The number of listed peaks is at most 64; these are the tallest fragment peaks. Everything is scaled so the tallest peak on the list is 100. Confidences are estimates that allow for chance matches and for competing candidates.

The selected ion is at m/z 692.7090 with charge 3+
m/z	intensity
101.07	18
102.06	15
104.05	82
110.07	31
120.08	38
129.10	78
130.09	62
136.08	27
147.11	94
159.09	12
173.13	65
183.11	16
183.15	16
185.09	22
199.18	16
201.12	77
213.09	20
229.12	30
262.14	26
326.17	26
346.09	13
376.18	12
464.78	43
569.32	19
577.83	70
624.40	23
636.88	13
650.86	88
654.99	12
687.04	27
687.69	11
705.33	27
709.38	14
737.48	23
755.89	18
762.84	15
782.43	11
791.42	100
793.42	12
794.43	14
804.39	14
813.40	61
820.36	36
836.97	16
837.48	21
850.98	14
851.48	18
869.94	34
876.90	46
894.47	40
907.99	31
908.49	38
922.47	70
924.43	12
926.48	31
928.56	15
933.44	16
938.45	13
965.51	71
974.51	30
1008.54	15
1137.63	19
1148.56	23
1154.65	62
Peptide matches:
1) MRVFLSGMPELRLGLNDK | 0.90
Mods: none | Formula: C91H154N26O25S2 | Calculated monoisotopic mass: 2075.1020 Da | Error: +1.5 ppm | Explained intensity: 60% | Backbone bonds with an ion: 8 of 17 | Protein: AP-1 complex subunit mu-1 (Ap1m1, P35585) | Protein positions: 200-217 | Species: Mus musculus | Precursor neutral mass: 2075.105 Da | Order not fixed by the main ion series: M1-G7, P9-E10, L11-R12, L13-G14
Peaks accounted for: 147.11: y1 | 262.14: y2 | 376.18: y3 | 928.56: y8 | 464.78: y8^2 | 1154.65: y10 | 577.83: y10^2 | 791.42: b7 | 922.47: b8 | 1148.56: b10 | 709.38: b12^2 | 794.43: b14^2 | 850.98: b15^2 | 907.99: b16^2 | 965.51: b17^2 | 129.10: y1-H2O | 130.09: y1-NH3 | 1137.63: y10-NH3 | 569.32: y10-NH3^2 | 894.47: a8 | 687.04: prec-NH3^3 | 173.13: int(LS-CO) | 183.11: int(LS-H2O) | 201.12: int(LS) | 102.06: Imm-E | 104.05: Imm-M | 120.08: Imm-F | 851.48: b15^2 13C | 908.49: b16^2 13C

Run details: The sample under study is from Mus musculus. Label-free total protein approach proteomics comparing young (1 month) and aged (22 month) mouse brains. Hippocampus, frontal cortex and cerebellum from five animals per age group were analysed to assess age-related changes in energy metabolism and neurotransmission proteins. Recorded for this sample: strain: C57BL/10J; extract: SDS lysate, MED FASP LysC and trypsin digest. The peptides result from digestion with trypsin. Mass spectrometer: Q Exactive HF. Fragmentation method: HCD.